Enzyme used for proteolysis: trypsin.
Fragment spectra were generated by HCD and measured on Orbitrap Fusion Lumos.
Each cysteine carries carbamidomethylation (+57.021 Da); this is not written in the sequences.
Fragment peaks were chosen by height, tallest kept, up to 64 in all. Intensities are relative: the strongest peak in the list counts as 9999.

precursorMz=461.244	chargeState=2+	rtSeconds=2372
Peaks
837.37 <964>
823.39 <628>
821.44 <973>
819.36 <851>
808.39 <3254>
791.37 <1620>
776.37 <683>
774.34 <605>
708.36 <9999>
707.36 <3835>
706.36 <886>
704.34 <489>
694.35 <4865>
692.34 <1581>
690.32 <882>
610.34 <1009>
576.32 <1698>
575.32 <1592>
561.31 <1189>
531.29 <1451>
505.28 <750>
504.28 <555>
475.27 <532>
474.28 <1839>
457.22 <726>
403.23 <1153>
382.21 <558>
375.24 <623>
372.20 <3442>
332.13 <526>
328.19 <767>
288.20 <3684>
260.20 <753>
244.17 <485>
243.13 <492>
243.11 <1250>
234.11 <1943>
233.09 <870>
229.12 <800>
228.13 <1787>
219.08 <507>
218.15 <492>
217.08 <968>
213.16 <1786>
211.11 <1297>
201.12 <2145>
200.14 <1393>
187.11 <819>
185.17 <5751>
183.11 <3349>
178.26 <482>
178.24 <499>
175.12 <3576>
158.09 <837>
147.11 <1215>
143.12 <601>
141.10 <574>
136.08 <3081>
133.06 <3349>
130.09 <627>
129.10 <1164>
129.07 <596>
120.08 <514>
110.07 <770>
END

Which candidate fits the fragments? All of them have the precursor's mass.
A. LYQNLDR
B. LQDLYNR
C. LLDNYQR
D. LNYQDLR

D, peptide LNYQDLR.

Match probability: 0.99
Annotated peaks: 136.08 immonium Y, 158.09 y1-NH3, 175.12 y1, 200.14 a2, 211.11 b2-NH3, 228.13 b2, 288.20 y2, 403.23 y3, 531.29 y4, 694.35 y5, 791.37 y6-NH3, 808.39 y6